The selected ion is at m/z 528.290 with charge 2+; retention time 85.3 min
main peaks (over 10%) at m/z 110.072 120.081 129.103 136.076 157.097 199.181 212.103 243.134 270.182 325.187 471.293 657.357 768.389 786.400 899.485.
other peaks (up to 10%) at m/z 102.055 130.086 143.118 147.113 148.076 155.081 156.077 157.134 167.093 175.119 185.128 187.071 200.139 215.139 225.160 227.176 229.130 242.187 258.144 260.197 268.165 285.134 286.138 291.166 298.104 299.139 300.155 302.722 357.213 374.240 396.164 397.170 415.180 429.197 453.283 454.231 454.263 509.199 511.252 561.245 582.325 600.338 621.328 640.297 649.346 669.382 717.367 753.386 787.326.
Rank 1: [Carbamyl]-IIEGEPNLK
Assignment confidence: confident
PTMs: carbamylation on the N-terminus; Elemental formula: C46H78N12O16; Explained intensity: 75%; Source protein: Polymeric immunoglobulin receptor (PIGR, P01833); Residues: 457-465; Observed mass: 1054.565 Da; Residues the ladder does not order: none
Fragment annotation:
129.103,a1
786.400,y7
157.097,b1
471.293,y4
657.357,y6
899.485,y8
768.389,y7-H2O
212.103,PN internal
270.182,b2
243.134,IE internal
325.187,PNL internal
215.139,IE-CO internal
454.263,y4-NH3
260.197,y2
102.055,Imm-E
147.113,y1
374.240,y3
582.325,y5-H2O
130.086,y1-NH3
187.071,EG internal
600.338,y5
242.187,a2
300.155,IEG internal
429.197,IEGE internal
357.213,y3-NH3
454.231,EPNL internal
453.283,y4-H2O

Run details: Source organism: Homo sapiens. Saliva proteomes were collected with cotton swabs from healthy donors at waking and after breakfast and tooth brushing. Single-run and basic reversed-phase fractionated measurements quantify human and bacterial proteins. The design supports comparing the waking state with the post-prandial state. Sample details: material: saliva; clinical group: healthy; fraction: 3. The proteins were cleaved with trypsin. Fragmentation: HCD.